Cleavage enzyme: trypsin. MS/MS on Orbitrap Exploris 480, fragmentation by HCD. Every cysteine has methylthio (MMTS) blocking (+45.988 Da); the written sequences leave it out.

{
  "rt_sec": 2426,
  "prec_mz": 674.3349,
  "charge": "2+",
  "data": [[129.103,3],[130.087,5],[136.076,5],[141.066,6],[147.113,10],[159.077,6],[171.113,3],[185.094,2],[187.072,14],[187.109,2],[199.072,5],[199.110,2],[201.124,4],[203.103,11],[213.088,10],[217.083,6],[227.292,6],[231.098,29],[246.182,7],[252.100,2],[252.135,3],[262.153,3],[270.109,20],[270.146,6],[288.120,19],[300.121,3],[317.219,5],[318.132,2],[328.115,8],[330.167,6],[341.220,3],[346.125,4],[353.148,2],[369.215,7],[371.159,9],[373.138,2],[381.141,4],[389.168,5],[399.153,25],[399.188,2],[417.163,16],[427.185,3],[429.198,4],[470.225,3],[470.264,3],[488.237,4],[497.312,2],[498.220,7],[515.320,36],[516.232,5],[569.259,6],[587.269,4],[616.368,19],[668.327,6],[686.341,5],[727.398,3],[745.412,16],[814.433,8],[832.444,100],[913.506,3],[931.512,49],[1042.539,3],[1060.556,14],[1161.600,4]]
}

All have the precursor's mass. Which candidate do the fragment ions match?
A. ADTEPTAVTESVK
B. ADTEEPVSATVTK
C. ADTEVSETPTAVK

C, peptide ADTEVSETPTAVK.

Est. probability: 99%
Explained peaks: y1 at 147.113, y2 at 246.182, y3 at 317.219, y5 at 515.320, y6 at 616.368, y7 at 745.412, y8 at 832.444, y9 at 931.512, y10 at 1060.556, y11 at 1161.600, b2 at 187.072, b3 at 288.120, b4 at 417.163, b5 at 516.232, y1-H2O at 129.103, y1-NH3 at 130.087, y5-H2O at 497.312, y7-H2O at 727.398, y8-H2O at 814.433, y9-H2O at 913.506, y10-H2O at 1042.539, b3-H2O at 270.109, b4-H2O at 399.153, b5-H2O at 498.220, a2 at 159.077, a4 at 389.168, a5 at 488.237, internal-AV at 171.113, internal-VS at 187.109, internal-DT-H2O at 199.072, internal-TP at 199.110, internal-TE-CO at 203.103, internal-TE-H2O at 213.088, internal-DT at 217.083, internal-TE at 231.098, internal-PTA-H2O at 252.135, internal-PTA at 270.146, internal-SET-H2O at 300.121, internal-SET at 318.132, internal-DTE-H2O at 328.115, internal-TEV at 330.167, internal-DTE at 346.125, internal-PTAV at 369.215, internal-ETPT at 429.198